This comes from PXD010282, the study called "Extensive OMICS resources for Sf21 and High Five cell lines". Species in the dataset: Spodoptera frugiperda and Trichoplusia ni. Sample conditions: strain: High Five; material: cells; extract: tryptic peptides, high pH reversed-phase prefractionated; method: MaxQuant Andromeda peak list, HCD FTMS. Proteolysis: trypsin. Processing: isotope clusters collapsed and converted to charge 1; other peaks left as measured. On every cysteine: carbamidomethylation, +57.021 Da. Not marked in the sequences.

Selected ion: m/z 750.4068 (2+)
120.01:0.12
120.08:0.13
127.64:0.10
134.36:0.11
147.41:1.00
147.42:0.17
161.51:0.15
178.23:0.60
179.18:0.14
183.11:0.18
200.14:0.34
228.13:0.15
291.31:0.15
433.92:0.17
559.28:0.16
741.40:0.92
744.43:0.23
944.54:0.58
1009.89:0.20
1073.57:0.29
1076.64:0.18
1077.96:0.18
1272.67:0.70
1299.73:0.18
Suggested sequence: QVAQESLLDVLER (0.90)
Formula: C64H110N18O23
Theoretical neutral mass: 1498.7991 Da
Explained intensity: 41%
Cleavages seen: 3 of 12
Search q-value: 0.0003
Protein: Membrane-associated protein Hem (LOC113500624, A0A7E5W9A4)
Measured neutral mass: 1498.799 Da
Fragment matches:
120.01:0.12 n/a
120.08:0.13 n/a
127.64:0.10 n/a
134.36:0.11 n/a
147.41:1.00 n/a
147.42:0.17 n/a
161.51:0.15 n/a
178.23:0.60 n/a
179.18:0.14 n/a
183.11:0.18 n/a
200.14:0.34 a2
228.13:0.15 b2
291.31:0.15 n/a
433.92:0.17 n/a
559.28:0.16 n/a
741.40:0.92 precursor-H2O^2
744.43:0.23 y6
944.54:0.58 y8
1009.89:0.20 n/a
1073.57:0.29 n/a
1076.64:0.18 n/a
1077.96:0.18 n/a
1272.67:0.70 y11
1299.73:0.18 n/a